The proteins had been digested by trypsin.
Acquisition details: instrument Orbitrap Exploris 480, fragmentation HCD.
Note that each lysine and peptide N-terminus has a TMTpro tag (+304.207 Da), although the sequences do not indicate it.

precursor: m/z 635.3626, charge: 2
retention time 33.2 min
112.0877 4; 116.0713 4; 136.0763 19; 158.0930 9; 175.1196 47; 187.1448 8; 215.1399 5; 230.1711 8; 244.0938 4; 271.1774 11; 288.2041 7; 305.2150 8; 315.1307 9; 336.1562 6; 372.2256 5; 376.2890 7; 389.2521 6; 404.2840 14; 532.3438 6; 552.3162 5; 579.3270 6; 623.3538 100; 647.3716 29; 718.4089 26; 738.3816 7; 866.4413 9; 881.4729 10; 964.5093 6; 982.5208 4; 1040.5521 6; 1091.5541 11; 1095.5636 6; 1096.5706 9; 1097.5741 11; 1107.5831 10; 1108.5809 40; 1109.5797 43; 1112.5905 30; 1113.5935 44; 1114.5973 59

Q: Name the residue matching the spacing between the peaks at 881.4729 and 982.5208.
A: The two peaks differ by 101.0479; this matches threonine (T), residue mass 101.0477.

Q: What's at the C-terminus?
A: R (arginine).

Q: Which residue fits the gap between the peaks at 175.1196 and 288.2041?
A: The observed gap, 113.0845, agrees with the residue mass of leucine or isoleucine (L/I), 113.0841.

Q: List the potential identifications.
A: VQDAYTLR
Conf.: 99%

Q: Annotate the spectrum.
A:
175.1196  y1
288.2041  y2
389.2521  y3
552.3162  y4
623.3538  y5
738.3816  y6
866.4413  y7
404.2840  b1
532.3438  b2
647.3716  b3
718.4089  b4
881.4729  b5
982.5208  b6
158.0930  y1-NH3
271.1774  y2-NH3
372.2256  y3-NH3
964.5093  b6-H2O
376.2890  a1
187.1448  int. TL-CO
215.1399  int. TL
244.0938  int. QD
315.1307  int. QDA
336.1562  int. AYT
112.0877  R-NH3 immonium
136.0763  Y immonium
305.2150  cleaved tag

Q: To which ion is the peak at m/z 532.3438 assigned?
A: The annotation at m/z 532.3438 is b2, which stands for the first 2 residues (VQ), charge 1+.

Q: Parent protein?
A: Histidine ammonia-lyase (Hal, P35492), residues 391 to 398.